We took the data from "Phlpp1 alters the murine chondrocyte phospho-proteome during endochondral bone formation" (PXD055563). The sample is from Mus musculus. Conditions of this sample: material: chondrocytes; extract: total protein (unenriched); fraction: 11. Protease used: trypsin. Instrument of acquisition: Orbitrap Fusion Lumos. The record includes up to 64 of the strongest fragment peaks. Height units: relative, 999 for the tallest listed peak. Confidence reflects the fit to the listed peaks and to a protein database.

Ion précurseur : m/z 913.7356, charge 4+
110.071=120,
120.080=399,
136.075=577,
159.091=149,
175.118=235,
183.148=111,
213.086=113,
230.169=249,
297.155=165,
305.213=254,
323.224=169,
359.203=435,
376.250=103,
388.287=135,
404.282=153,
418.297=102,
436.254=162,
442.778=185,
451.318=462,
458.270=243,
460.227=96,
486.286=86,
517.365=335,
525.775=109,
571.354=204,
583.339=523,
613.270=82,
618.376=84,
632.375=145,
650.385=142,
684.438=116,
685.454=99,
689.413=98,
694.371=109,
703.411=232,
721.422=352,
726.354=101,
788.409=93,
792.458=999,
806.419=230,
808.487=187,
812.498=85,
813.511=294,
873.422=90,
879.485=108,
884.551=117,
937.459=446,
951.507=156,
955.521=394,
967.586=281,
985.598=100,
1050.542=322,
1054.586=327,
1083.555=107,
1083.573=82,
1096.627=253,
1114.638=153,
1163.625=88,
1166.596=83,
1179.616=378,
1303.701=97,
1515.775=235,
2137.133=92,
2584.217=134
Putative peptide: [+304.2071]-MITAAYVPLPTYHNLFPDSMTATQLLVPSR - 90%
Modifications: a TMTpro tag on the N-terminus
Error: -0.9 ppm
Explained intensity: 47%
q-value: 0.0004
Source protein: RNA-binding protein 39 (Rbm39, Q8VH51)
Residues: 500-529
Observed mass: 3650.913 Da
Residues whose order the peaks leave open: I2-T3, P8-F16, P17-D18, S19-T23, P28-S29
Fragment ions:
110.071 → immonium H
120.080 → immonium F
136.075 → immonium Y
175.118 → y1
213.086 → int PD
305.213 → tag ion
359.203 → y3
436.254 → b1
458.270 → y4
571.354 → y5
613.270 → int PTYHN
632.375 → b3-H2O
650.385 → b3
684.438 → y6
703.411 → b4-H2O
721.422 → b4
726.354 → int PTYHNL
792.458 → b5
812.498 → y7
955.521 → b6
1054.586 → b7
1166.596 → b18-NH3^2+
1303.701 → y12
1515.775 → y14
2137.133 → b16